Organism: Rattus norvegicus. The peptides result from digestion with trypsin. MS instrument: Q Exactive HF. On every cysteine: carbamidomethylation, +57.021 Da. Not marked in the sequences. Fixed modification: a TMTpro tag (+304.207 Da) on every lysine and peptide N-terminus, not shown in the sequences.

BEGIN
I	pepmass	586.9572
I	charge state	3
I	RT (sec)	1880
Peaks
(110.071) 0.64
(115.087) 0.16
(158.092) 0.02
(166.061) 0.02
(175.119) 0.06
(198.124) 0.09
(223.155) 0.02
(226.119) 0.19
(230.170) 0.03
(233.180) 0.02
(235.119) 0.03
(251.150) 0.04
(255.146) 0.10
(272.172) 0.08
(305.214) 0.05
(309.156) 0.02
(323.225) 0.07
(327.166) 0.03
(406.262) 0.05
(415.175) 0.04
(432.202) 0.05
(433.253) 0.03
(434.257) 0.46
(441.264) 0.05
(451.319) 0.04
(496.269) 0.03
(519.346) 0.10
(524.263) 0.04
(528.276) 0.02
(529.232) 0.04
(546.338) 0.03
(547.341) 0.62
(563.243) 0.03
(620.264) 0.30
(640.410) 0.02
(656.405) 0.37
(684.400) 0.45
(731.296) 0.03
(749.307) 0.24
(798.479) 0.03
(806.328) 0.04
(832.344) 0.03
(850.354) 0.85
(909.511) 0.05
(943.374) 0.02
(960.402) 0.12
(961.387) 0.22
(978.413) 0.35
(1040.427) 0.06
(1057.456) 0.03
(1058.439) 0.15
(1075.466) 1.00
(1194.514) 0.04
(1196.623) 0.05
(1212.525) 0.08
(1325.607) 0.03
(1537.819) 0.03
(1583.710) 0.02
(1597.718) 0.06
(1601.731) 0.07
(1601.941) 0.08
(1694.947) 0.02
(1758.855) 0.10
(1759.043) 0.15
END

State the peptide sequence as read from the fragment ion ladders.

A precursor at m/z 586.9572 with charge 3+ means a neutral mass of 1757.850 Da.

From the C-terminus, the y series, with water plus one proton (19.018) as its origin:
y1 175.119: +156.101 = R
y2 272.172: +97.053 = P
y3 432.202: +160.030 = C(+57.02)
y4 563.243: +131.041 = M
y5 620.264: +57.021 = G
y6 749.307: +129.043 = E
y7 850.354: +101.047 = T
y8 978.413: +128.059 = Q
y9 1075.466: +97.053 = P
y10 1212.525: +137.059 = H
y11 1325.607: +113.082 = L/I
From the last y ion to the intact peptide (MH+): 433.25 = E with the terminal +304.21

b ions read from the N-terminal end; the starting point is a proton (1.007):
b1 434.257: +433.250 = E with the terminal +304.21
b2 547.341: +113.084 = L/I
b3 684.400: +137.059 = H
b5 909.511: +225.111 = tentatively P + Q, order unknown
b 1196.623: +287.112 = tentatively T + W, order unknown

Calculated mass 1757.851 Da; matched peptide ELHPQTEGMCPR. The steps do not tell L from I, so the letters chosen there are not shown by the ladders.

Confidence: very high, 99%
Ion assignments:
- imm H, 110.07
- y1-NH3, 158.09
- y1, 175.12
- int PQ-CO, 198.12
- int LH-CO, 223.16
- int PQ, 226.12
- int HP, 235.12
- int LH, 251.15
- y2-NH3, 255.15
- y2, 272.17
- cleaved tag, 305.21
- int PQT-H2O, 309.16
- int PQT, 327.17
- a1, 406.26
- y3-NH3, 415.18
- y3, 432.20
- b1, 434.26
- a2, 519.35
- y9-H2O++, 529.23
- b2, 547.34
- y4, 563.24
- y5, 620.26
- a3, 656.41
- b3, 684.40
- y6-H2O, 731.30
- y6, 749.31
- y7-H2O, 832.34
- y7, 850.35
- b5, 909.51
- y8-H2O, 960.40
- y8-NH3, 961.39
- y8, 978.41
- y9-H2O, 1057.46
- y9-NH3, 1058.44
- y9, 1075.47
- y10-H2O, 1194.51
- b8, 1196.62
- y10, 1212.53
- y11, 1325.61
- precursor, 1758.86